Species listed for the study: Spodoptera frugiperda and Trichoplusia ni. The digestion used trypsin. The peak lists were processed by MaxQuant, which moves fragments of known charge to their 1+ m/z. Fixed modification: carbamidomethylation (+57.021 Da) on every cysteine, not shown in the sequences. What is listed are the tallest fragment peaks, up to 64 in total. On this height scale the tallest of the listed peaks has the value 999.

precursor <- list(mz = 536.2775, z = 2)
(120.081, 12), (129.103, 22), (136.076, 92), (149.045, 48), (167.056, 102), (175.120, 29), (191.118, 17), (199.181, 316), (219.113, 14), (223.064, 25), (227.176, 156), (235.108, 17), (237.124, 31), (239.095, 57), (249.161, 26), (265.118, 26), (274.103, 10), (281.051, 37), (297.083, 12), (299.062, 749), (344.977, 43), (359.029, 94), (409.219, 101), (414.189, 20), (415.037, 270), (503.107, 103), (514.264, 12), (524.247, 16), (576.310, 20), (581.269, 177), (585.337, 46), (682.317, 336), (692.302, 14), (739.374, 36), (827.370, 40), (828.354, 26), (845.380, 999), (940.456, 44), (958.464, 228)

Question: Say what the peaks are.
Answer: 175.120 is y1 | 409.219 is y3 | 524.247 is y4 | 581.269 is y5 | 682.317 is y6 | 845.380 is y7 | 958.464 is y8 | 227.176 is b2 | 827.370 is y7-H2O | 828.354 is y7-NH3 | 414.189 is y7-H2O++ | 940.456 is y8-H2O | 199.181 is a2 | 235.108 is int FS | 237.124 is int YT-CO | 265.118 is int YT | 274.103 is int TGD | 120.081 is immonium F | 136.076 is immonium Y

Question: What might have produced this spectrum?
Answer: ILYTGDFSR (99%)

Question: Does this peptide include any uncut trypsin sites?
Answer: No, none.

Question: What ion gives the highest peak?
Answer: The peak at m/z 845.380 belongs to y7, i.e. the last 7 residues (YTGDFSR), charge 1+.

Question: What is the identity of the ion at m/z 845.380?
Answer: The m/z 845.380 peak is y7, meaning the last 7 residues (YTGDFSR), charge 1+.